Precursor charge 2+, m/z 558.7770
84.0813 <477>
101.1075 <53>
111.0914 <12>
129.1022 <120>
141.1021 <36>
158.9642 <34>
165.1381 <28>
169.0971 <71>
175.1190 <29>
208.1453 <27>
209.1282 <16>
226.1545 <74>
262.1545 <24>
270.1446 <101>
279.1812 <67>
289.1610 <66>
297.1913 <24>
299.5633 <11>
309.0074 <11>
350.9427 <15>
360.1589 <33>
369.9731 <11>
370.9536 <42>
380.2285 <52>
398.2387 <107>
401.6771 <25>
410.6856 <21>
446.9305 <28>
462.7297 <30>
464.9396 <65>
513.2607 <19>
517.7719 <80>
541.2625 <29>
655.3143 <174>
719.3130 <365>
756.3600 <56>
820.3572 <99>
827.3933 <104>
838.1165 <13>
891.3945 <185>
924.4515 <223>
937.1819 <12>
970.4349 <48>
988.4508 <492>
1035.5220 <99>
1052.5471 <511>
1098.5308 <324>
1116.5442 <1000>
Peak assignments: {"y1 +R": 175.1190, "y2 +N": 289.1610, "y6": 719.3130, "y6(2+)": 360.1589, "y7 +T": 820.3572, "y7(2+)": 410.6856, "y8 +A": 891.3945, "y9 +P": 988.4508, "b2 +KP": 226.1545, "b3 +A": 297.1913, "b4 +T": 398.2387, "y6-64": 655.3143, "y7-64": 756.3600, "y7-18(2+)": 401.6771, "y8-64": 827.3933, "y9-64": 924.4515, "y9-18": 970.4349, "b2-18": 208.1453, "b2-17": 209.1282, "b3-18": 279.1812, "b4-18": 380.2285, "a1": 101.1075, "prec": 1116.5442, "PAT internal": 270.1446, "immonium K-17": 84.0813}
First choice: KPATPGM(ox)ENR
Chance of being right: 95%
Modifications: oxidation on M7; Molecular formula: C45H77N15O16S; Calculated monoisotopic mass: 1115.5393 Da; Backbone bonds with an ion: 6 of 9; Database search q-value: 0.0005; Precursor neutral mass: 1115.539 Da

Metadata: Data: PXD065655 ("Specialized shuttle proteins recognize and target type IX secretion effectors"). Taxonomy: Flavobacterium johnsoniae. Enzyme: trypsin. Spectra from Q Exactive Plus. Note that fragments of known charge are reported as if singly charged.